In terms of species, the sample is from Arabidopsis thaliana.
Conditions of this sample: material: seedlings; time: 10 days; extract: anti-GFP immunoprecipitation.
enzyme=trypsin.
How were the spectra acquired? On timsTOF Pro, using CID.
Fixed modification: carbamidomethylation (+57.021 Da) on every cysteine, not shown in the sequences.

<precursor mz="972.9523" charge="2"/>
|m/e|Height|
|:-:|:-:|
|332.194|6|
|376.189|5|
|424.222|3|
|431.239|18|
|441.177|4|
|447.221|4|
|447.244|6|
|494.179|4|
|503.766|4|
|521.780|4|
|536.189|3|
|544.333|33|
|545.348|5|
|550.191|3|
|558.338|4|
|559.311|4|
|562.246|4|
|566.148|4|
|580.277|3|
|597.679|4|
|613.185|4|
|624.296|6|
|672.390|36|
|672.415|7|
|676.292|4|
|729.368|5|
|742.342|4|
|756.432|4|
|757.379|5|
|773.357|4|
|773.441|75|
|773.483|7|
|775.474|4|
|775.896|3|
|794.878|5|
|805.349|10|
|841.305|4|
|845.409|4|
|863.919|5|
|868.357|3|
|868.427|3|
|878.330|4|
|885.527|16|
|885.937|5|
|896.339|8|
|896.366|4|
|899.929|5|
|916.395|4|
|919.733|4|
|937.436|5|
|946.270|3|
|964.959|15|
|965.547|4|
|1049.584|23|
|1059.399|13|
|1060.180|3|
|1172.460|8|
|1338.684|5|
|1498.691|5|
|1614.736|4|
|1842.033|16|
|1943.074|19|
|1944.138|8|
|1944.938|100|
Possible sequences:
1) AFLDCCEYITQLRQQ: very strong
Chemical formula: C83H129N23O27S2; Calculated mass: 1943.8870 Da; Precursor mass error: +1.6 ppm; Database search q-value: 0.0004; Protein: Complement C3 (C3, Q2UVX4); Protein positions: 721-735; Protein's organism: Bos taurus; Residues whose order the peaks leave open: C6-E7, R13-Q14
Labelled peaks: 431.239 is y(3), 544.333 is y(4), 672.390 is y(5), 773.441 is y(6), 1049.584 is y(8), 1338.684 is y(10), 1498.691 is y(11), 863.919 is y(13)^2, 937.436 is y(14)^2, 332.194 is b(3), 447.221 is b(4), 896.339 is b(7), 1059.399 is b(8), 1172.460 is b(9), 899.929 is b(14)^2, 878.330 is b(7)-H2O, 376.189 is FLD internal